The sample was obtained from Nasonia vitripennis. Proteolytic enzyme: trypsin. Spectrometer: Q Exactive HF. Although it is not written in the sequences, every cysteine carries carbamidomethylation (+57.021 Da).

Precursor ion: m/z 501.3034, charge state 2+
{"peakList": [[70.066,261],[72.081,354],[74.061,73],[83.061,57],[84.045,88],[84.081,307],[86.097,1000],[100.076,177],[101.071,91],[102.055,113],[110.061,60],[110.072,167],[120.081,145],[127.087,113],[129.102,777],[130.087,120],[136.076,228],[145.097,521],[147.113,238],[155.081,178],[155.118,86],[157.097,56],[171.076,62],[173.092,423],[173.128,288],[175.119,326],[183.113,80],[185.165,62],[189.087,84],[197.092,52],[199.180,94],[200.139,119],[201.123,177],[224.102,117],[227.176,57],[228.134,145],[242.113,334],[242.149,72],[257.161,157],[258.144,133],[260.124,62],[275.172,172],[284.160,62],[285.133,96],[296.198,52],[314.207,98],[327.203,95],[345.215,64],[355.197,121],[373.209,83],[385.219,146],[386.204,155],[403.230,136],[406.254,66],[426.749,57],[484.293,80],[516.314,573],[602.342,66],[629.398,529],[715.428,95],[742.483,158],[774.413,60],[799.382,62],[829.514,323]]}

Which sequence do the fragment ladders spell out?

The precursor ion at m/z 501.3034 carries charge 2+, so its neutral mass is 1000.592 Da.

y ladder, starting at 19.018 for water plus a proton, read from the C-terminus:
y1 147.113: +128.095 = K
y2 275.172: +128.059 = Q
y3 403.230: +128.058 = Q
y4 516.314: +113.084 = L/I
y5 629.398: +113.084 = L/I
y6 742.483: +113.085 = L/I
y7 829.514: +87.031 = S
Subtract the last y ion from the whole peptide (MH+): 172.09 = a gap that may be A + T (this step gives no order)

Beginning at a proton (1.007), read the b ions from the N-terminus:
b2 173.092: +172.085 = a gap that may be A + T (this step gives no order)
b3 260.124: +87.032 = S
b4 373.209: +113.085 = L/I

Reading, N- to C-terminus: [172.085 Da]SLLLQQK (unresolved stretches are given as masses). L stands for leucine or isoleucine, which have the same mass.

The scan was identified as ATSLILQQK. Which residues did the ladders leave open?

The gap of 172.085 is AT, calculated 172.085.
The whole peptide comes to 1000.592 Da, against 1000.592 measured.

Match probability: 0.99
Ion assignments: 86.097 -> immonium L/I, 129.102 -> y1-18, 516.314 -> y4, 629.398 -> y5, 145.097 -> a2, 173.092 -> b2, 242.113 -> b3-18, 829.514 -> y7, 84.081 -> immonium K-17, 173.128 -> int(SL-28), 147.113 -> y1, 155.081 -> b2-18, 201.123 -> int(SL), 275.172 -> y2, 742.483 -> y6, 257.161 -> y2-18, 386.204 -> y3-17, 385.219 -> y3-18, 403.230 -> y3, 258.144 -> y2-17, 355.197 -> b4-18, 130.087 -> y1-17, 314.207 -> int(SLI), 199.180 -> int(LI-28), 101.071 -> immonium Q, 84.045 -> immonium Q-17, 189.087 -> int(TS), 373.209 -> b4, 183.113 -> int(SL-18), 74.061 -> immonium T, 242.149 -> int(LQ), 406.254 -> y7-18^2, 345.215 -> a4, 260.124 -> b3, 171.076 -> int(TS-18), 227.176 -> int(LI), 296.198 -> int(SLI-18)